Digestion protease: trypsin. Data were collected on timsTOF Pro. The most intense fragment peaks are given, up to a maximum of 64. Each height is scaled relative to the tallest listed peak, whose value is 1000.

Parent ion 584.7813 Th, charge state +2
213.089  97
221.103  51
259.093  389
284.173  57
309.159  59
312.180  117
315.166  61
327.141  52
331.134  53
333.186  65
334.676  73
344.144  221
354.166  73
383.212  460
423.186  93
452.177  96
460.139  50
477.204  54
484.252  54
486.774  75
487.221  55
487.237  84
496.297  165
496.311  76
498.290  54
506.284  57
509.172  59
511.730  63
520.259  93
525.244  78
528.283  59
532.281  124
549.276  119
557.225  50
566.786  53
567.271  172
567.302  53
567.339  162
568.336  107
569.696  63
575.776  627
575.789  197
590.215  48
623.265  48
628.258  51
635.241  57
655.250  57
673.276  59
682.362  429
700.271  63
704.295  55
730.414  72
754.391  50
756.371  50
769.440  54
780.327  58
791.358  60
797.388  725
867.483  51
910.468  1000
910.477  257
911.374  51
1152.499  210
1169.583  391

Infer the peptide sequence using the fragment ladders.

The precursor m/z of 584.7813 at charge 2+ translates to a neutral mass of 1167.548 Da.

Stepping through the y ions from the C-terminus, beginning from water plus a proton (19.018):
y2 312.180: +293.162 = a mass that would fit H + R
y3 383.212: +71.032 = A
y4 496.297: +113.085 = L/I
y5 567.339: +71.042 = A
y6 682.362: +115.023 = D
y7 797.388: +115.026 = D
y8 910.477: +113.089 = L/I
Intact peptide (MH+) less the final y ion: 258.08 = a gap consistent with E + E

b series (read from the N-terminus; start 1.007, a proton):
b2 259.093: +258.086 = a gap consistent with E + E
b(n) 673.276: +414.183 = a stretch that the mass alone does not identify

Reading, N- to C-terminus: <258.086>LDDALA<293.162> (unresolved stretches are given as masses). L = Leu or Ile.

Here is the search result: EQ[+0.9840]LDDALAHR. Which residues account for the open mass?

258.086: EQ[+0.9840], 258.085 by calculation
293.162: HR, 293.160 by calculation
Calculated mass 1167.552 Da; observed 1167.548 Da.

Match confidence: 0.99
Peaks accounted for:
b2+ 259.093
y5++ 284.173
y2+ 312.180
LDD internal 344.144
b3-H2O+ 354.166
y3+ 383.212
y4+ 496.297
y9++ 520.259
y5+ 567.339
prec-H2O++ 575.776
b6-H2O+ 655.250
b6+ 673.276
y6+ 682.362
y7+ 797.388
y8+ 910.477